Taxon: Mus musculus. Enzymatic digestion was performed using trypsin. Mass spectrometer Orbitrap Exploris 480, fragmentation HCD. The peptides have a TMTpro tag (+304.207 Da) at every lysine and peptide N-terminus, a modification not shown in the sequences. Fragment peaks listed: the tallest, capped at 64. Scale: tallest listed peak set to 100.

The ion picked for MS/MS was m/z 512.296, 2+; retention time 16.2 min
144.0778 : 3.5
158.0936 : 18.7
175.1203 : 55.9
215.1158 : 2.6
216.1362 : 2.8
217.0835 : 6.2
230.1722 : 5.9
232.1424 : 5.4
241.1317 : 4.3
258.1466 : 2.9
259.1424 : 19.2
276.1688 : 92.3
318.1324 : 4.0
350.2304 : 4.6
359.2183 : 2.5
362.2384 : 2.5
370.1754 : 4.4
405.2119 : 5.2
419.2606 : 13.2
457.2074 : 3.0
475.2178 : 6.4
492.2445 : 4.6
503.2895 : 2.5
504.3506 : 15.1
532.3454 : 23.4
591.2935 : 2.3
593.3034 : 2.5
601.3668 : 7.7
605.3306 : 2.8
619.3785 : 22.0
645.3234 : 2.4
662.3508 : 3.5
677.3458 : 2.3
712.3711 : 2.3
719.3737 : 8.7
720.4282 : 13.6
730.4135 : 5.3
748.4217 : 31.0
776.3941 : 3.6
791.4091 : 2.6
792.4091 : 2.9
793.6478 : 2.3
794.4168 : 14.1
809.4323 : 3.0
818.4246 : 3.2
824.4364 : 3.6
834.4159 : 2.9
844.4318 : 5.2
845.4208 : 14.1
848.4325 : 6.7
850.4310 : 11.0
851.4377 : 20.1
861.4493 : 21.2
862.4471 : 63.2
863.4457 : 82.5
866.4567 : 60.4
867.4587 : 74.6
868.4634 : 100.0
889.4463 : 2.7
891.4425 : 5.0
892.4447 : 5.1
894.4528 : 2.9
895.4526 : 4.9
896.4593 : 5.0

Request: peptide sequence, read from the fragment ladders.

Charge 2+ and m/z 512.296 put the neutral mass of the precursor at 1022.577 Da.

y ladder, starting at 19.018 for water plus a proton, read from the C-terminus:
y1 175.1203: +156.1025 = R
y2 276.1688: +101.0485 = T
y3 405.2119: +129.0431 = E
y4 492.2445: +87.0326 = S
y5 605.3306: +113.0861 = L/I
y6 662.3508: +57.0202 = G
Spacing between the final y ion and MH+: 361.23 = G with the terminal +304.21

Take a proton (1.007) as the start and read the b series from the N-terminus:
b1 362.2384: +361.2311 = G with the terminal +304.21
b2 419.2606: +57.0222 = G
b3 532.3454: +113.0848 = L/I
b4 619.3785: +87.0331 = S
b5 748.4217: +129.0432 = E
How far from the last b ion to MH+ minus water? 257.15 = a mass that would fit R + T

The peptide assignment is GGISETR, for which the calculated mass is 1022.568 Da. The masses do not tell L from I, so that choice is not read from the ladders.

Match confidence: very high
Annotated peaks:
- y1 +R, 175.1203
- y2 +T, 276.1688
- y3 +E, 405.2119
- y4 +S, 492.2445
- y5 +I, 605.3306
- y6 +G, 662.3508
- b1 +G, 362.2384
- b2 +G, 419.2606
- b3 +I, 532.3454
- b4 +S, 619.3785
- b5 +E, 748.4217
- y1-NH3, 158.0936
- y2-NH3, 259.1424
- y4-NH3, 475.2178
- y6-NH3, 645.3234
- b4-H2O, 601.3668
- b5-H2O, 730.4135
- a3, 504.3506
- a5, 720.4282
- precursor-H2O²⁺, 503.2895
- int. GIS, 258.1466
- int. SET, 318.1324